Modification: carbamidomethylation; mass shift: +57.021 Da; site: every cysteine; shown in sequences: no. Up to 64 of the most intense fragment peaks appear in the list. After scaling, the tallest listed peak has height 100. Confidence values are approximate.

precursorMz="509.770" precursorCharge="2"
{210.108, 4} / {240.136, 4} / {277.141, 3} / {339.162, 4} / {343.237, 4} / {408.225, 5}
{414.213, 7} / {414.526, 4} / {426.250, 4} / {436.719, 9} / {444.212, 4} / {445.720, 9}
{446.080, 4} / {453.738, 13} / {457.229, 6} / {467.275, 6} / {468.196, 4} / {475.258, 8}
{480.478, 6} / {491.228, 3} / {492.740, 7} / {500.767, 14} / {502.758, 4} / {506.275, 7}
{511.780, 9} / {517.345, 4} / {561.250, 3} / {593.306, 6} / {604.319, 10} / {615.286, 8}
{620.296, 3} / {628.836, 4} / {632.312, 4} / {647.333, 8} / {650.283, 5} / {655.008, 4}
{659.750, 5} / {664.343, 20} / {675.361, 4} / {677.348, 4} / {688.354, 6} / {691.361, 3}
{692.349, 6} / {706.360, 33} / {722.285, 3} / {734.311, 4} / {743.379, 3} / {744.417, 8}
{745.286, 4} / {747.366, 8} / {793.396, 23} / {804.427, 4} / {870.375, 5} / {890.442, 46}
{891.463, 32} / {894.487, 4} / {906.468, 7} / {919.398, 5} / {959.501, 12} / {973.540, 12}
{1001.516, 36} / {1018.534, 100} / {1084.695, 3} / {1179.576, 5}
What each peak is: 506.275 y4, 593.306 y5 +S, 664.343 y6 +A, 793.396 y7 +E, 890.442 y8 +P, 445.720 y8++, 747.366 b7, 436.719 y8-H2O++, 408.225 b4-H2O, 500.767 parent-H2O++, 1018.534 parent
Interpretation: KPEASFSPR (prob. 99%)
Molecular formula: C45H71N13O14 | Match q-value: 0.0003 | Taxon: Homo sapiens | Peptide ends: one end was not made by the enzyme

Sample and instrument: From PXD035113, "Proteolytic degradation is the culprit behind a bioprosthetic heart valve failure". In terms of species, the sample is from Homo sapiens. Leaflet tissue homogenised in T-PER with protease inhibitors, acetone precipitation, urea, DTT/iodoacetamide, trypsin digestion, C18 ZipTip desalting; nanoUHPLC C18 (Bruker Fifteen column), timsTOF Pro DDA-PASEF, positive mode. Protease for the digest: trypsin.